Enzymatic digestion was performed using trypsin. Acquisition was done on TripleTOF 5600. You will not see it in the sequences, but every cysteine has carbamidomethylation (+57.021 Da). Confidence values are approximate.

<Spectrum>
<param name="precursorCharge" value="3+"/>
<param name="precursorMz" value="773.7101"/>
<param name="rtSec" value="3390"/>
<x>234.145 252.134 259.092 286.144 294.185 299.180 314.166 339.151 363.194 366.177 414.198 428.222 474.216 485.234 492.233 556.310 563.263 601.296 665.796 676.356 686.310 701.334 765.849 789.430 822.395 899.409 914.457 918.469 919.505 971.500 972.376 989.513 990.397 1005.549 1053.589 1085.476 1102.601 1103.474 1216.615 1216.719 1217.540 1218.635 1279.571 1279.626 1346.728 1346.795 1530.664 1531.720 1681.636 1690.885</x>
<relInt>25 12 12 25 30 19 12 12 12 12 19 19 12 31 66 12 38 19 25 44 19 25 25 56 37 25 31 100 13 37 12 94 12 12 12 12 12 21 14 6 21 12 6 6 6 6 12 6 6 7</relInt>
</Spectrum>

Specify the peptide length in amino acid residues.
22 residues long.

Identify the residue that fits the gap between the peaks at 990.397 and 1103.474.
Delta = 113.077; match: leucine or isoleucine (L/I) (residue mass 113.084).

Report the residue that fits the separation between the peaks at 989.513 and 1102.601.
Gap of 113.088 observed, consistent with residue mass 113.084 for leucine or isoleucine (L/I).

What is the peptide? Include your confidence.
1. DGLQADTDSSINIAEILAEESK 0.99

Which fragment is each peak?
y2 +SK at 234.145, y3 +E at 363.194, y4 +E at 492.233, y5 +A at 563.263, y6 +L at 676.356, y7 +I at 789.430, y8 +E at 918.469, y9 +A at 989.513, y10 +I at 1102.601, b3 +DGL at 286.144, b4 +Q at 414.198, b5 +A at 485.234, b10 at 990.397, b11 +I at 1103.474, b12 +N at 1217.540, b15 +IAE at 1530.664, y4-H2O at 474.216, y9-H2O at 971.500, b10-H2O at 972.376, b11-H2O at 1085.476, int EE at 259.092